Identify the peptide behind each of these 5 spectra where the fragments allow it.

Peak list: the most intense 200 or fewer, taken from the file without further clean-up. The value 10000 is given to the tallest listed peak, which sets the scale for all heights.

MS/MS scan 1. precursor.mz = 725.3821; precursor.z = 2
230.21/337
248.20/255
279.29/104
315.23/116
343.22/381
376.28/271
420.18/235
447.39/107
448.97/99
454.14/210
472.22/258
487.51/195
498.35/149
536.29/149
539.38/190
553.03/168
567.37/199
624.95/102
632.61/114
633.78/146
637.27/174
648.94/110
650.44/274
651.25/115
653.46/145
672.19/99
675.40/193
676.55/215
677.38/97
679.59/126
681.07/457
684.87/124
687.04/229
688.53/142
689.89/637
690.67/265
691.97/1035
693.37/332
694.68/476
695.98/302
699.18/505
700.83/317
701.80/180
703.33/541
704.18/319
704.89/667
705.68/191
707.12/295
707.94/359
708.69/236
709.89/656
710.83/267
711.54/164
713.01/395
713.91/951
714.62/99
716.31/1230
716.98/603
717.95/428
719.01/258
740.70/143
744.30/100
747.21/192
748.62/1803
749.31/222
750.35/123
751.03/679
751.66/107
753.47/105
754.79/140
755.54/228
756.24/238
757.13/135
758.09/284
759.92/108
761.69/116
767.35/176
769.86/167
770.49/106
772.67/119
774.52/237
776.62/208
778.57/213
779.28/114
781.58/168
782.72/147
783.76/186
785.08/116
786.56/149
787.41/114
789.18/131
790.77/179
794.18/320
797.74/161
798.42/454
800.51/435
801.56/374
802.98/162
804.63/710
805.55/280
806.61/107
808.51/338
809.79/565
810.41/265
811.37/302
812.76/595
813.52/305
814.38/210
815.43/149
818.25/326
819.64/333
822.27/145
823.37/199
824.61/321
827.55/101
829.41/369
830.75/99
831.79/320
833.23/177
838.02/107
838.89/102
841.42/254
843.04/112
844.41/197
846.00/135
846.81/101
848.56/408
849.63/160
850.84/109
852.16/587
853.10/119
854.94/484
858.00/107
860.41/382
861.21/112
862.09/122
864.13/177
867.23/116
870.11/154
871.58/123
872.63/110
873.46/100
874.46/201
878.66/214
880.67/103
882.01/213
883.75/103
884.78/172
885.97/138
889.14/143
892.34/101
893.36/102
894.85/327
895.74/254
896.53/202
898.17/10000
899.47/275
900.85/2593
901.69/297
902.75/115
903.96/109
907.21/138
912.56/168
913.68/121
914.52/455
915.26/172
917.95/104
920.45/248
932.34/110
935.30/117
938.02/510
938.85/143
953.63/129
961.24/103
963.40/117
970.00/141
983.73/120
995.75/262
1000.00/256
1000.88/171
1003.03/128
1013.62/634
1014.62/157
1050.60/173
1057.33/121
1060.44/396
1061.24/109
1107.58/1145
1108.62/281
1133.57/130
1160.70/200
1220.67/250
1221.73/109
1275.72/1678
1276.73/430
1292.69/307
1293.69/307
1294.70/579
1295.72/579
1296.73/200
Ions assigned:
b1	343.22
b4	650.44
b4 isotope	651.25
precursor-H2O 2+	716.31
y6	800.51
b6	914.52
b7	1013.62
b7 isotope	1014.62
y9	1107.58
y9 isotope	1108.62
b9	1275.72
b9 isotope	1276.73
First choice: [TMT6plex]-IGSYYTVFDR
Conf.: 90%
Modified residues: a TMT 6/10/11-plex tag on the N-terminus; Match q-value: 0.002; Source protein: Cathepsin D (Ctsd, P18242); Location: 388-397

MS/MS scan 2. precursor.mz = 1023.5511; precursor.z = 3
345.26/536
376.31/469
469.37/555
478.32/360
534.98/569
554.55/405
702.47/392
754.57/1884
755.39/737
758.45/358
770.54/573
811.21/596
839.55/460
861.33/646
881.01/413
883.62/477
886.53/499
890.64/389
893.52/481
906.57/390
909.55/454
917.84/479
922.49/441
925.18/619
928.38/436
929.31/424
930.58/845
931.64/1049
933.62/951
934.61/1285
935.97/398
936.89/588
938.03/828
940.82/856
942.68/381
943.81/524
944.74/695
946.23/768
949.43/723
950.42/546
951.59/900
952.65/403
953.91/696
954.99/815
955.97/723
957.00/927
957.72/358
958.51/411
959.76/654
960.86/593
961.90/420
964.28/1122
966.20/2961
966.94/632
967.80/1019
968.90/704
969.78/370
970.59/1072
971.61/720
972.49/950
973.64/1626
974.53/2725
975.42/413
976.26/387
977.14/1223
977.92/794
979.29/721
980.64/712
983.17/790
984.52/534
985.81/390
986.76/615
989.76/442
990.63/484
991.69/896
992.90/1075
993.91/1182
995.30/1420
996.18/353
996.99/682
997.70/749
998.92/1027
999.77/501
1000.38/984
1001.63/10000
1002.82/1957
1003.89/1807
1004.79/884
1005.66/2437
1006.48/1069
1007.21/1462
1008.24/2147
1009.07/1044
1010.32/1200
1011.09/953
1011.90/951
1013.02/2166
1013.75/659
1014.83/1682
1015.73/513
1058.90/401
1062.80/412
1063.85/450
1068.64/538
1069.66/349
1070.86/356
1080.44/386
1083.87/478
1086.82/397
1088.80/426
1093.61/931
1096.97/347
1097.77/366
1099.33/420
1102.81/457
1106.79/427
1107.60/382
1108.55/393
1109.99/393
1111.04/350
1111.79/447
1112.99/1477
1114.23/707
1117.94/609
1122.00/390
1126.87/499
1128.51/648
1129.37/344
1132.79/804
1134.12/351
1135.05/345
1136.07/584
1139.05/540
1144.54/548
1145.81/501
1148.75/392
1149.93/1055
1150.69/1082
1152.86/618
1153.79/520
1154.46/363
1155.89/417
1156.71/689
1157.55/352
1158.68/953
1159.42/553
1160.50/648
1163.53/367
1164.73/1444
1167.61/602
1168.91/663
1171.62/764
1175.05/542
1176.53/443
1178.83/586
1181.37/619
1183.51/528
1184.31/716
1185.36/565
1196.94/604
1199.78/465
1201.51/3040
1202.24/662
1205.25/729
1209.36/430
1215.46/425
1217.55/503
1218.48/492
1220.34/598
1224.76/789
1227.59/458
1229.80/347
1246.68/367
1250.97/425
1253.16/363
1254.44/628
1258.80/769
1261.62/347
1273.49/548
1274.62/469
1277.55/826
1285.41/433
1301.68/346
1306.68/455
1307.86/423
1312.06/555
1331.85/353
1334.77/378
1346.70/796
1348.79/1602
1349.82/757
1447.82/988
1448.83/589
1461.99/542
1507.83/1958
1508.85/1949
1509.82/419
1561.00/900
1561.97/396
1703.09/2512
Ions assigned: no ion series assigned
First choice: no confident match

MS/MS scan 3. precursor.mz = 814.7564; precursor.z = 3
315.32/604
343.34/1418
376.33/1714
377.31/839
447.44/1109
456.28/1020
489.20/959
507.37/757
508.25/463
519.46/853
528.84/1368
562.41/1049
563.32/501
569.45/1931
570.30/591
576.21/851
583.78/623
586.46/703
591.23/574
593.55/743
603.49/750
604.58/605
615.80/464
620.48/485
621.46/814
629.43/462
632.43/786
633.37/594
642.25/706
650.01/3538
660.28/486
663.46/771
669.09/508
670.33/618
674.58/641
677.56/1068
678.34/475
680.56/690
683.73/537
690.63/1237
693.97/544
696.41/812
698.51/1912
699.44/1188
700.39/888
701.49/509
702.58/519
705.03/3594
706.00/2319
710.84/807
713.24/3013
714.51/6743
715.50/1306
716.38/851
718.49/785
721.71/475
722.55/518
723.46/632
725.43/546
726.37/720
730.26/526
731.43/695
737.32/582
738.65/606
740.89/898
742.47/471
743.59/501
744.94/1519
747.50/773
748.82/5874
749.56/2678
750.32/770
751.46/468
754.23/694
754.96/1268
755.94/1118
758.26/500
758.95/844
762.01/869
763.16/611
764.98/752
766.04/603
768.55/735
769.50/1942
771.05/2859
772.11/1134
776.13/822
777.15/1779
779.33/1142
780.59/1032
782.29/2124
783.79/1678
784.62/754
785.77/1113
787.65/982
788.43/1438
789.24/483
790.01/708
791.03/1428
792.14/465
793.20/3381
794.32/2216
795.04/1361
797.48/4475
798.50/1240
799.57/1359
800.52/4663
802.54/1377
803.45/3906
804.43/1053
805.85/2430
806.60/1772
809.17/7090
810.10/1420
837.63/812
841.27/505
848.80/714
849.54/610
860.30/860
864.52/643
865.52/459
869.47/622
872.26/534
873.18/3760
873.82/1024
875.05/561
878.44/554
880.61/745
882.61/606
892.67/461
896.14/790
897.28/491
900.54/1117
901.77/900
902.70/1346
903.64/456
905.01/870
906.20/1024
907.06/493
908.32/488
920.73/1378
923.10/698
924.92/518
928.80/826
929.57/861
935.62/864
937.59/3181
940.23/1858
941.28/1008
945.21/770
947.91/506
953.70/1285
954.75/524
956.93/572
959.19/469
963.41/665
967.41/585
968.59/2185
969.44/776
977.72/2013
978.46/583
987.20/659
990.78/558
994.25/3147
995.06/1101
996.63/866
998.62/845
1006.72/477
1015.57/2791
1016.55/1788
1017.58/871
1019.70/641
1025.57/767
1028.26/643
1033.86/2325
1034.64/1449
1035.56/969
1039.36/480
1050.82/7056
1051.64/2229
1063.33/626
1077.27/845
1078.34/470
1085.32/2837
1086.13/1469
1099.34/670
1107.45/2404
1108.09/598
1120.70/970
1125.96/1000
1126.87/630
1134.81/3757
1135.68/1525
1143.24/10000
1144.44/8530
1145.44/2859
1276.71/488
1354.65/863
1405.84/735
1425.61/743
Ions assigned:
b1	343.34
b2	456.28
y4	489.20
b3	569.45
b3 isotope	570.30
y11 2+	650.01
b4	698.51
b10 2+	705.03
y12 2+	714.51
b5	769.50
precursor-H2O 3+	809.17
y14 2+	837.63
y15 2+	873.18
b6	900.54
b14 2+	920.73
y8	935.62
y16 2+	937.59
b15 2+	977.72
y17 2+	994.25
b7	1015.57
b7 isotope	1016.55
y18 2+	1050.82
b17 2+	1085.32
b18 2+	1134.81
First choice: [TMT6plex]-LLLEAMDELEVAFNNTNVR with a sodium ion in place of a proton (+21.982 Da) (unlocalised)
Conf.: 90%
Source protein: Acetyl-CoA carboxylase 1 (Acaca, Q5SWU9); Location: 1448-1466

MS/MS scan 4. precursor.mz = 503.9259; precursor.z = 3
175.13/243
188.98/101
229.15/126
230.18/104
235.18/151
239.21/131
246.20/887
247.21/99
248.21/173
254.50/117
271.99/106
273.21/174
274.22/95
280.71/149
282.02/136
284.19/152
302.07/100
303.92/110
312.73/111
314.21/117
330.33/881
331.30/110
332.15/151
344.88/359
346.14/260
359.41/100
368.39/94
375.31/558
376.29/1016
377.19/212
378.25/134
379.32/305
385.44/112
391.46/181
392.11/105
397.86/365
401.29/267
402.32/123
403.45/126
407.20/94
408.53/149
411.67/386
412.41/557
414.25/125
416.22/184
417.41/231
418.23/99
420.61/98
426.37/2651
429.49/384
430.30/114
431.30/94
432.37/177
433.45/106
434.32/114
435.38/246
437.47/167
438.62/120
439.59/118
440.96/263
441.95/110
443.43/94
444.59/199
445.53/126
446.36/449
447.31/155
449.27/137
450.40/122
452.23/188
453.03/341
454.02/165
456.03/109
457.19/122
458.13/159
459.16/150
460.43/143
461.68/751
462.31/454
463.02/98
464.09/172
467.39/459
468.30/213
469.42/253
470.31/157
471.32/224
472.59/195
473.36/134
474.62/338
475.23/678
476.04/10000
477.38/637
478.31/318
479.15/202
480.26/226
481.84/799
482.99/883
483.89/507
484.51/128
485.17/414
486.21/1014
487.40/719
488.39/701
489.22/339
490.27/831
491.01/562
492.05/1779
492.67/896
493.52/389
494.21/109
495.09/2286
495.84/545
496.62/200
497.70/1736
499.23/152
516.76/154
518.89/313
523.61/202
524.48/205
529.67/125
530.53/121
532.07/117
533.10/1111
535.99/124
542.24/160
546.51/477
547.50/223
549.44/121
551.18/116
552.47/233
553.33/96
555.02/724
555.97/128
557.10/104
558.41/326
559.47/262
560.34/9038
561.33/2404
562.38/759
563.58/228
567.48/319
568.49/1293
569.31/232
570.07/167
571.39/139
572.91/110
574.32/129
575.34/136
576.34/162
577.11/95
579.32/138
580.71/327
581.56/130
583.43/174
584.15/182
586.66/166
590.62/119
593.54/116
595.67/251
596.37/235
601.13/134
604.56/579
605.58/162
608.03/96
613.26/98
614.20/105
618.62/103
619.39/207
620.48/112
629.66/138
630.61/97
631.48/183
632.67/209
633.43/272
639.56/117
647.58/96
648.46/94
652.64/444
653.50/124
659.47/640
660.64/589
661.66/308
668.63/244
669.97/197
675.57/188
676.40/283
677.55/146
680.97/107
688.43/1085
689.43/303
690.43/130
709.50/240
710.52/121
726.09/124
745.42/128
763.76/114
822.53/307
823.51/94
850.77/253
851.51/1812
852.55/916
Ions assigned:
y1	175.13
y2	246.20
y7 2+	330.33
y3	375.31
b5 2+	426.37
y4	446.36
y4 isotope	447.31
b6 2+ or y9 2+	476.04
b8 2+	533.10
y6 or b3	560.34
b9 2+	568.49
b4	688.43
b4 isotope	689.43
y8	822.53
y8 isotope	823.51
b5	851.51
b5 isotope	852.55
First choice: [TMT6plex]-WSGQYVGGAEAR
Conf.: 99%
Modified residues: a TMT 6/10/11-plex tag on the N-terminus; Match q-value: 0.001; Source protein: Streptavidin (P22629); Location: 116-127

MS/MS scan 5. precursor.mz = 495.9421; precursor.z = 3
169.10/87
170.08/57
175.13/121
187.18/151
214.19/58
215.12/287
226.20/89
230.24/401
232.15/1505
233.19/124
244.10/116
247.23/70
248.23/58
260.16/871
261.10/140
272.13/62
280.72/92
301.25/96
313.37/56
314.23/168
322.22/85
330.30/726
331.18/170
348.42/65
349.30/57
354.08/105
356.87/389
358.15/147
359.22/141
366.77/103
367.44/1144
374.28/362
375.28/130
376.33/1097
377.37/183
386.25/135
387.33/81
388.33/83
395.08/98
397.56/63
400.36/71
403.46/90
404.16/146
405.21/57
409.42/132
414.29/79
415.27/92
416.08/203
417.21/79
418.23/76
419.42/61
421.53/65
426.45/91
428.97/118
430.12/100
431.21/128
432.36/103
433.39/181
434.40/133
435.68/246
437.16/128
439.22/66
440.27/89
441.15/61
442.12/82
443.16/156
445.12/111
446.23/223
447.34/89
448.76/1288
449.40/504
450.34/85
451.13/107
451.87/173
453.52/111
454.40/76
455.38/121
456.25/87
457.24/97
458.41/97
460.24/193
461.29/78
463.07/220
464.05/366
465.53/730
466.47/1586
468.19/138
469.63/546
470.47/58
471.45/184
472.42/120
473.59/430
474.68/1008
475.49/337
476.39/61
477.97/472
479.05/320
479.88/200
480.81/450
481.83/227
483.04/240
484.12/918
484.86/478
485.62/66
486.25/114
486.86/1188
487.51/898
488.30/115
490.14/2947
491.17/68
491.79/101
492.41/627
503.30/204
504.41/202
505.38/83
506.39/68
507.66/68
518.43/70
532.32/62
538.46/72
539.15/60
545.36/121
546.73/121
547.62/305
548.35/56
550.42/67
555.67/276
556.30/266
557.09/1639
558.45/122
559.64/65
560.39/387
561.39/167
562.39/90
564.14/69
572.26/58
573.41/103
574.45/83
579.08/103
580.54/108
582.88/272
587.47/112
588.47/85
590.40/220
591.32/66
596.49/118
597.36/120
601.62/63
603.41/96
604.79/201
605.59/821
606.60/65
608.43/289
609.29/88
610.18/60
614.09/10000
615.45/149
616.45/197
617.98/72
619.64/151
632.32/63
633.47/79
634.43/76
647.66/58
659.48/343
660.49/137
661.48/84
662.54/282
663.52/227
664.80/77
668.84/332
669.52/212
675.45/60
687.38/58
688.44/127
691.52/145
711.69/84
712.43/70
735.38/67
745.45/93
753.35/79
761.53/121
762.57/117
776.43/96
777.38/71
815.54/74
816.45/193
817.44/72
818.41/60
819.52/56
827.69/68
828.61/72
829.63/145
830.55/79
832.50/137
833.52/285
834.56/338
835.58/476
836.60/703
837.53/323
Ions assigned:
a2	232.15
b2	260.16
y2 2+	367.44
b3	374.28
b3 isotope	375.28
y1	376.33
y1 isotope	377.37
y3 2+	448.76
precursor-H2O 3+	490.14
y4 2+	492.41
b4	503.30
y5 2+	557.09
y6 2+	614.09
First choice: C[Carbamidomethyl]VNESYK[TMT6plex]K[TMT6plex]
Conf.: 99%
Modified residues: carbamidomethylation on C1, a TMT 6/10/11-plex tag on K7 and a TMT 6/10/11-plex tag on K8; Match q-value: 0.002; Source protein: Palmitoyl-protein thioesterase 1 (Ppt1, O88531); Location: 210-217

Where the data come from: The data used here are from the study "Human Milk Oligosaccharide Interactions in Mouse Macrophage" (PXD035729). The sample under study is from Mus musculus. Recorded for this sample: strain: RAW 264.7; material: macrophage cells; extract: streptavidin enrichment of probe-crosslinked proteins. Cleaved with trypsin. Peptides were fragmented with CID. Low-resolution MS/MS; allow 0.5 m/z on fragment masses.